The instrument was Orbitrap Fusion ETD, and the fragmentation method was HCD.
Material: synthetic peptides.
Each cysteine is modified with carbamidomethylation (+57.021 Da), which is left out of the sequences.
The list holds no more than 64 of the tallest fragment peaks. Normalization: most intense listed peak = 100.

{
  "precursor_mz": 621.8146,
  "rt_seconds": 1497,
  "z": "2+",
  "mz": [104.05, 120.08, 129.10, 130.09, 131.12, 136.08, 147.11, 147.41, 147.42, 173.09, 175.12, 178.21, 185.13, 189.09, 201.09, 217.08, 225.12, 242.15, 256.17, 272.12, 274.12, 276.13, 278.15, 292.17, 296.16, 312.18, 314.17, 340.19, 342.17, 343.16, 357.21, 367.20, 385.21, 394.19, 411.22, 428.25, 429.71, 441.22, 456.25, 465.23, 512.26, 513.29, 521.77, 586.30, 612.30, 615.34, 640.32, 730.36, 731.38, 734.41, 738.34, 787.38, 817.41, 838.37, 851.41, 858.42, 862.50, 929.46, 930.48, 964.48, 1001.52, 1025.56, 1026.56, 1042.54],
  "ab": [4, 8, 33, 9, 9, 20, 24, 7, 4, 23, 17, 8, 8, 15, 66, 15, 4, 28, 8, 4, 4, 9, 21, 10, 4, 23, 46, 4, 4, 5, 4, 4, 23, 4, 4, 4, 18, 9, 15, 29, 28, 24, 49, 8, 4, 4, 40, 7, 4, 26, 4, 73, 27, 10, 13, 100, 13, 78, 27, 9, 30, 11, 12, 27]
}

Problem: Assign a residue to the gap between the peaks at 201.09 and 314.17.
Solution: Difference 113.08, in line with leucine or isoleucine (L/I) (residue mass 113.08).

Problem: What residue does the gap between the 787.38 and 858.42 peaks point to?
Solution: The separation is 71.04, consistent with alanine (A) at residue mass 71.04.

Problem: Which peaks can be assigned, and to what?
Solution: 175.12 [y1+], 312.18 [y2+], 441.22 [y3+], 512.26 [y4+], 640.32 [y5+], 787.38 [y6+], 394.19 [y6++], 858.42 [y7+], 429.71 [y7++], 929.46 [y8+], 465.23 [y8++], 1042.54 [y9+], 521.77 [y9++], 586.30 [y10++], 201.09 [b2+], 314.17 [b3+], 385.21 [b4+], 456.25 [b5+], 296.16 [b3-H2O+], 367.20 [b4-H2O+], 173.09 [a2+], 357.21 [a4+], 428.25 [a5+], 185.13 [LA internal], 256.17 [LAA internal], 276.13 [FQ internal], 120.08 [imm. F]

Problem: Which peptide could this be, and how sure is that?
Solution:
#1 AELAAFQAEHR	0.99

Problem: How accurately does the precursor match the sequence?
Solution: The theoretical m/z is 621.8149, which gives an error of -0.5 ppm.

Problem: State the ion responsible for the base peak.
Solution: mz=858.42; ion=y7+; description=the last 7 residues (AFQAEHR), charge 1+